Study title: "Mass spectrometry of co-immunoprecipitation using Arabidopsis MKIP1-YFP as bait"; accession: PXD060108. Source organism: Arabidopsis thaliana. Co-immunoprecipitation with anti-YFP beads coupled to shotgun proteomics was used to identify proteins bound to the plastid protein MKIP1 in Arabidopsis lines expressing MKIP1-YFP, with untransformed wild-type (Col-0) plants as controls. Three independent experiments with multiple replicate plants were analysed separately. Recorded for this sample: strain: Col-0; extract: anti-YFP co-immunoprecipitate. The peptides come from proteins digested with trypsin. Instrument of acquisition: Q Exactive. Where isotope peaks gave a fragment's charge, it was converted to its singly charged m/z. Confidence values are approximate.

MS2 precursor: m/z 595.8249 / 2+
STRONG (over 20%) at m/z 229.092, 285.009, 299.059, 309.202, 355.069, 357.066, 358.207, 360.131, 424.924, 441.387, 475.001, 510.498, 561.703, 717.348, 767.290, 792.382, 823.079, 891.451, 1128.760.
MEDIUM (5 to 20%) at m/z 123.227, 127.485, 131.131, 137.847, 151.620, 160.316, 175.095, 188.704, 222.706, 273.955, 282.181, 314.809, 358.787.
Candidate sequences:
1. VTVVGYVDPNK, probable
Mods: none
Elemental formula: C54H87N13O17
Calculated mass: 1189.6343 Da
Precursor mass error: +0.8 ppm
Bond coverage: 3 of 10
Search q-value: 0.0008
Protein match: Heavy metal-associated isoprenylated plant protein 26 (HIPP26, Q9SZN7)
Position in protein: 65-75
Organism: Arabidopsis thaliana
Measured neutral mass: 1189.635 Da
Stretches of unproven order: V1-V3, G5-D8, P9-K11
Matched peaks: 358.207 is y3, 792.382 is y7, 891.451 is y8, 717.348 is y6-18, 282.181 is b3-18